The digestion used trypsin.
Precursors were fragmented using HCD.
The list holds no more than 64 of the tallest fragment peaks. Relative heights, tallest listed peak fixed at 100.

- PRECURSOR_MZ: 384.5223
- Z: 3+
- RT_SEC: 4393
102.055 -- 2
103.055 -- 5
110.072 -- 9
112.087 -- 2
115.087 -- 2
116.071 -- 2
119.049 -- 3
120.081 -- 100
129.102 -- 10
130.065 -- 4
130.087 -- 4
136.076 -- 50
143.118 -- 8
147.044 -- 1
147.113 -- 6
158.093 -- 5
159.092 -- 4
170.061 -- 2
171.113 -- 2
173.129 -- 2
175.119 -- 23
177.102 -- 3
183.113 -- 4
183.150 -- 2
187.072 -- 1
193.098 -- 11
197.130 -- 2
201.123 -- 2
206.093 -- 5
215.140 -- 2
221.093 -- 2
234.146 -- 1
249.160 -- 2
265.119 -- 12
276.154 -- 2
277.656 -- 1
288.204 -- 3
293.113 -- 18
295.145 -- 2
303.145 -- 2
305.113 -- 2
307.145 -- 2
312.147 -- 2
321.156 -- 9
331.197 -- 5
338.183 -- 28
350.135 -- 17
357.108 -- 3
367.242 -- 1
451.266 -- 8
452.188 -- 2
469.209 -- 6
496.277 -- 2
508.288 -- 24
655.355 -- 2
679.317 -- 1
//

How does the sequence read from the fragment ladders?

In neutral form, the 3+ precursor at m/z 384.5223 has a mass of 1150.545 Da.

y series from the C-terminal end, starting value H2O + H+ (19.018):
y1 175.119: +156.101 = R
y2 338.183: +163.064 = Y
y3 451.266: +113.083 = L/I
y4 508.288: +57.022 = G
y5 655.355: +147.067 = F
The whole peptide (MH+) lies 496.20 above the last y ion, matching unidentified residues

b ladder as read from the N-terminus, with a proton (1.007) as the base:
b2 293.113: +292.106 = a gap that fits E + Y (order open)
b3 350.135: +57.022 = G

Across the two ladders, b 350.135 to the complement of y 655.355: 147.07 = F

So far the sequence reads [gap 292.106]GFFGLYR, with masses in place of the unread parts. I and L are not distinguished.

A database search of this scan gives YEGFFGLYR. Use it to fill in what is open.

Gap 292.106 -> YE (292.106)
The whole peptide comes to 1150.545 Da, against 1150.545 measured.

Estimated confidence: 99%
Peak annotations:
- 102.055: Imm-E
- 112.087: Imm-R-NH3
- 120.081: Imm-F
- 136.076: Imm-Y
- 143.118: internal-GL-CO
- 158.093: y1-NH3+
- 171.113: internal-GL
- 175.119: y1+
- 187.072: internal-EG
- 265.119: a2+
- 293.113: b2+
- 295.145: internal-FF
- 321.156: y2-NH3+
- 338.183: y2+
- 350.135: b3+
- 451.266: y3+
- 508.288: y4+
- 655.355: y5+